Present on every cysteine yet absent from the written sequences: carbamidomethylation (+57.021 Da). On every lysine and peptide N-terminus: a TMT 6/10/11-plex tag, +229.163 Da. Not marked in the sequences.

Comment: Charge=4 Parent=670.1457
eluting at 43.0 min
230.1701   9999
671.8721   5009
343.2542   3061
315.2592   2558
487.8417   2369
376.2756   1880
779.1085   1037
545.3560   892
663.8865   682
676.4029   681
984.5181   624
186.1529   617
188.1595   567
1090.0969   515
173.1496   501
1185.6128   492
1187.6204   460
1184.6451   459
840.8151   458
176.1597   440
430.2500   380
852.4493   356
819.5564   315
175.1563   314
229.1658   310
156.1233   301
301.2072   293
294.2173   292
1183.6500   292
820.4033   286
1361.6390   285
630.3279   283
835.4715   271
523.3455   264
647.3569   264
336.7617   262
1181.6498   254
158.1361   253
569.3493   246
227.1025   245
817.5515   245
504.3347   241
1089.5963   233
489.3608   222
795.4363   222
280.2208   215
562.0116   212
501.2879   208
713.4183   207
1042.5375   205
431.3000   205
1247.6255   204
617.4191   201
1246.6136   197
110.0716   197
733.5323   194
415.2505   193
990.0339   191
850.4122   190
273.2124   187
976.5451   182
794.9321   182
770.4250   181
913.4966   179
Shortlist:
  IPEGEKVDFDDIQKK (confident, 99%)
Modified residues: only the fixed ones | Formula: C110[13C]16H205N23[15N]4O35 | Calculated mass: 2676.5510 Da | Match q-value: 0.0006 | Protein's organism: Mus musculus | Observed mass: 2676.554 Da | Order taken from the database: P2-E3, G4-D8, F9-D10
Assigned peaks: intact tag at 230.1701 | b1 at 343.2542 | a1 at 315.2592 | y4^2+ at 487.8417 | y1 at 376.2756 | y14^3+ at 779.1085 | y5^2+ at 545.3560 | b8^2+ at 663.8865 | y7^2+ at 676.4029 | b11^2+ at 852.4493 | b3 at 569.3493 | b10^2+ isotope at 795.4363 | y3^2+ at 431.3000 | y2 at 733.5323 | b10^2+ at 794.9321 | internal-PEGEK at 770.4250

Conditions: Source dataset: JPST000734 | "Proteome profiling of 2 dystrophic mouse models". Species: Mus musculus. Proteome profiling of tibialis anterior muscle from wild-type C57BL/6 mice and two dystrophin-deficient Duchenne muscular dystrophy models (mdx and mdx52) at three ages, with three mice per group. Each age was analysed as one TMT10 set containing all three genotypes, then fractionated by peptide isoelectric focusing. Experimental condition: strain: C57BL/6 background; material: tibialis anterior muscle; health: mixed: healthy and Duchenne muscular dystrophy models; multiplexed genotypes: wild type, mdx, mdx52 (3 mice each); fraction: IEF fraction 53. The digestion used trypsin. Instrument = Q Exactive; fragmentation = HCD.